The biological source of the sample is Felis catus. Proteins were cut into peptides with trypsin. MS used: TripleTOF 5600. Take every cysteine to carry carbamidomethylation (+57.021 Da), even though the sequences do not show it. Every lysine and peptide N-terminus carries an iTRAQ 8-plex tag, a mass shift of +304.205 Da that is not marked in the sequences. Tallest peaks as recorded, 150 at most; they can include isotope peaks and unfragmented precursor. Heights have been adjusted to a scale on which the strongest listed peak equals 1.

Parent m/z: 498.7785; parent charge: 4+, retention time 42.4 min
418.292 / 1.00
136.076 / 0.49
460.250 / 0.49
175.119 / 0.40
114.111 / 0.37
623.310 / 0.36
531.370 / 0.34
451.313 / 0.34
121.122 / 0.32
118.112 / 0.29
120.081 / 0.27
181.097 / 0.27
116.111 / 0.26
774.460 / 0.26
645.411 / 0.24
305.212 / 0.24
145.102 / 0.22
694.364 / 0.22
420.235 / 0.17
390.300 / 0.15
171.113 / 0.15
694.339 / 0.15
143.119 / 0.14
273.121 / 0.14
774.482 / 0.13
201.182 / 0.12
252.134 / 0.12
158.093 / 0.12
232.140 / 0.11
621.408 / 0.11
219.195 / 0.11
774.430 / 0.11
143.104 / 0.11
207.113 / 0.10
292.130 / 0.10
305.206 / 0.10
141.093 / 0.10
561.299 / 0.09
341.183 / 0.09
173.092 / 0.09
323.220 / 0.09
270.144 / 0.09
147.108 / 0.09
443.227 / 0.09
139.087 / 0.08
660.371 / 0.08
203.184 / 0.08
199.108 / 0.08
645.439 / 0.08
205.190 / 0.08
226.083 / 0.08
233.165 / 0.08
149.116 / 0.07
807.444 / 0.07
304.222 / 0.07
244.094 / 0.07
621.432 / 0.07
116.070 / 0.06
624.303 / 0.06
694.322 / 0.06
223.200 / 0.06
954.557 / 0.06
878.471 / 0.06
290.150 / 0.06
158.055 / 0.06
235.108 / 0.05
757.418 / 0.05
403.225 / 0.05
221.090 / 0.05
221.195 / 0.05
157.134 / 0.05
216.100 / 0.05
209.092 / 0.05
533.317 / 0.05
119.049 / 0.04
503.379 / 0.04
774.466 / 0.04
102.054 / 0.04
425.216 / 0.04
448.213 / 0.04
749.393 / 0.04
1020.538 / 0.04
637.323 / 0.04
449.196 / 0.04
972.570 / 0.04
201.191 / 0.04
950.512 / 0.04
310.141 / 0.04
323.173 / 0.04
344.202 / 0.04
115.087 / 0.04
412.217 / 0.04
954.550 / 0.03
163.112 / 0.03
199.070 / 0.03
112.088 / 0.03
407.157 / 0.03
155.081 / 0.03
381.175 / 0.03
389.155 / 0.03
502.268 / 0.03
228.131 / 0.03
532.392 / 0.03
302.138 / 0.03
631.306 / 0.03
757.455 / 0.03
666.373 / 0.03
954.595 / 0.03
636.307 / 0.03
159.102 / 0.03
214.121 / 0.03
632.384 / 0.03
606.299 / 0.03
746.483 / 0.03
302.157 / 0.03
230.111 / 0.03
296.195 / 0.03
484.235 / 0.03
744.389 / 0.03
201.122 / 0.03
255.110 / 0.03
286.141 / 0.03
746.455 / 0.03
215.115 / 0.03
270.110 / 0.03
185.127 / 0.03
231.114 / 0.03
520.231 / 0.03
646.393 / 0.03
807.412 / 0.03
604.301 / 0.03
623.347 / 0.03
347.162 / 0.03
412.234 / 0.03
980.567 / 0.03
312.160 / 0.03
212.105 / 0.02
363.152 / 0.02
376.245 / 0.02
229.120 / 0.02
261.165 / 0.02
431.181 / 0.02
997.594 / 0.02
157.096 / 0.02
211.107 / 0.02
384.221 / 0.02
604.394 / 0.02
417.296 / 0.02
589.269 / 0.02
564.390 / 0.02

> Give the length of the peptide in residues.
Its length is 16 residues.

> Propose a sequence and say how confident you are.
IINEPTAAAIAYGLDR - firm

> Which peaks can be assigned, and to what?
b1 (418.292), imm(Y) (136.076), y4 (460.250), y1 (175.119), reporter ion (114.111), y5 (623.310), b2 (531.370), reporter ion (121.122), reporter ion (118.112), int. PT-H2O (181.097), reporter ion (116.111), b3 (645.411), cleaved tag (305.212), y6 (694.364), a1 (390.300), int. GL (171.113), y2-NH3 (273.121), int. PTA-H2O (252.134), y1-NH3 (158.093), int. AY-CO (207.113), int. AYG (292.130), y11 2+ (561.299), int. PTAA (341.183), int. TA (173.092), int. PTA (270.144), y4-NH3 (443.227), int. PT (199.108), int. NE-H2O (226.083), y7 (807.444), int. NE (244.094), b6-H2O (954.557), y8 (878.471), y2 (290.150), int. AY (235.108), y3 (403.225), int. YG (221.090), int. AI-CO (157.134), a2 (503.379), b4 (774.466), imm(E) (102.054), y10 (1020.538), b6 (972.570), int. PTAAA (412.217), imm(R-NH3) (112.088), int. TA-H2O (155.081), y10-NH3 2+ (502.268), int. LD-CO (201.122), int. GLD (286.141), int. AI (185.127), y5 2+ (312.160), int. LD (229.120)

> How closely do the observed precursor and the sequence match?
The m/z calculates to 498.7821, so the error is -7.3 ppm.